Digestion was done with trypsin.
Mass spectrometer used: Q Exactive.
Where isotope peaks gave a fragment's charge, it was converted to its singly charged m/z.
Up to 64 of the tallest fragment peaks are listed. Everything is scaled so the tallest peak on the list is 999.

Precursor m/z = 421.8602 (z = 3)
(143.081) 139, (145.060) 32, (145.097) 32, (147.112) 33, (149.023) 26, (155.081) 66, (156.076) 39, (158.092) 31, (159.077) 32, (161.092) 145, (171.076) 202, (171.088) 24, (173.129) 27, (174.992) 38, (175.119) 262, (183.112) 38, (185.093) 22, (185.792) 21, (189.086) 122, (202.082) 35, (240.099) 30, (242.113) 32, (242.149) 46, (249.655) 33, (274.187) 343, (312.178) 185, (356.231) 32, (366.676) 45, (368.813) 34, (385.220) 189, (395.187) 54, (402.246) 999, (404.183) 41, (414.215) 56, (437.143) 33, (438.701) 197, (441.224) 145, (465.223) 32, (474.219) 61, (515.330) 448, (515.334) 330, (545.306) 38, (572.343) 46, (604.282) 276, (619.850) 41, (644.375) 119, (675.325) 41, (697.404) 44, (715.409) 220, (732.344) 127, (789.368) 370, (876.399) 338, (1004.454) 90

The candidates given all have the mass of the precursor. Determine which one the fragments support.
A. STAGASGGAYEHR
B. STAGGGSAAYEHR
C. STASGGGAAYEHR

Candidate A: STAGASGGAYEHR. Matched fragment ions of the b and y series: 14 for A, 8 for B and 8 for C.

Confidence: 99%
Ions assigned: 175.119 y(1) | 312.178 y(2) | 441.224 y(3) | 604.282 y(4) | 675.325 y(5) | 732.344 y(6) | 366.676 y(6)^2 | 789.368 y(7) | 395.187 y(7)^2 | 876.399 y(8) | 438.701 y(8)^2 | 474.219 y(9)^2 | 1004.454 y(10) | 189.086 b(2) | 158.092 y(1)-NH3 | 465.223 y(9)-H2O^2 | 171.076 b(2)-H2O | 242.113 b(3)-H2O | 161.092 a(2) | 145.060 int(SG) | 159.077 int(AS) | 202.082 int(SGG)